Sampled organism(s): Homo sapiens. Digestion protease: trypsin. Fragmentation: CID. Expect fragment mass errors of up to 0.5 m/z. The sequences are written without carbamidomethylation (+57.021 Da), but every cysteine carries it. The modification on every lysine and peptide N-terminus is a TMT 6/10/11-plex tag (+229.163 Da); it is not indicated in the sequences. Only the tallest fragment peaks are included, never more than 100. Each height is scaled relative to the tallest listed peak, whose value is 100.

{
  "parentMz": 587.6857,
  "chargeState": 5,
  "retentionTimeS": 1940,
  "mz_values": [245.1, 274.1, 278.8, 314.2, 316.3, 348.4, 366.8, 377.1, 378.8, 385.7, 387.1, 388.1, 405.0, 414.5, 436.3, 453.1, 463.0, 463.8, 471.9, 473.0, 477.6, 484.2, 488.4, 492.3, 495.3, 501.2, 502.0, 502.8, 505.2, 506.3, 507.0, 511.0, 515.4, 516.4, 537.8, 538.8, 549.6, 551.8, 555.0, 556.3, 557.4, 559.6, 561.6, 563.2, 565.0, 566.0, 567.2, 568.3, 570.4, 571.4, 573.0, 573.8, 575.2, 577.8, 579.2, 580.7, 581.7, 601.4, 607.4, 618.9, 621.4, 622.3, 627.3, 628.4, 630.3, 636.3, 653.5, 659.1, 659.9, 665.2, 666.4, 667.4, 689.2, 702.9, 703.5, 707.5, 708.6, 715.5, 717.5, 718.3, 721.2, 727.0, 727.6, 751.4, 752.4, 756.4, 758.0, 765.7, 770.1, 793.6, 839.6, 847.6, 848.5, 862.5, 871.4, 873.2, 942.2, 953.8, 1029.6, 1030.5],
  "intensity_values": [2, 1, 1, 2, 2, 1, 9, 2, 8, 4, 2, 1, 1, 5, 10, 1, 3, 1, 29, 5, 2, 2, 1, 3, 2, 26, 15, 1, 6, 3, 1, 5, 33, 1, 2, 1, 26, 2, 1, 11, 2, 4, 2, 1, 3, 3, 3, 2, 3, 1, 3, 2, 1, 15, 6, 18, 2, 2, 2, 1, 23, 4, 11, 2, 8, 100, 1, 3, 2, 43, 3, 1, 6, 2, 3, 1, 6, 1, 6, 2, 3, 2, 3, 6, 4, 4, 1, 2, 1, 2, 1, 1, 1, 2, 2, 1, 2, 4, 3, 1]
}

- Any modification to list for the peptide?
  None to report.

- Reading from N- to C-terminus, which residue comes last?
  Residue: arginine (R).

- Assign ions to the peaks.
  y9++ at 549.6 | y10++ +G at 577.8 | y11++ +S at 621.4 | y13++ +PY at 751.4 | y17+++ at 636.3 | y18+++ +S at 665.2 | b4 at 556.3 | b5 +A at 627.3 | b6 +E at 756.4 | b7++ +D at 436.3 | b8++ +A at 471.9 | b9 +S at 1029.6 | b9++ at 515.4 | b13++ at 717.5 | y8++ or y13+++ at 501.2 | b4 13C at 557.4 | b5 13C at 628.4 | b9 13C at 1030.5

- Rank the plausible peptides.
  ASPAAEDASPSGYPYSGPPPPAYHYR
Posterior probability: 99%
Competing matches: none

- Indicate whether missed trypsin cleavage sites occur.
  Missed cleavages: none.

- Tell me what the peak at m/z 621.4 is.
  The signal at m/z 621.4 is annotated y11++: the last 11 residues (SGPPPPAYHYR), charge 2+.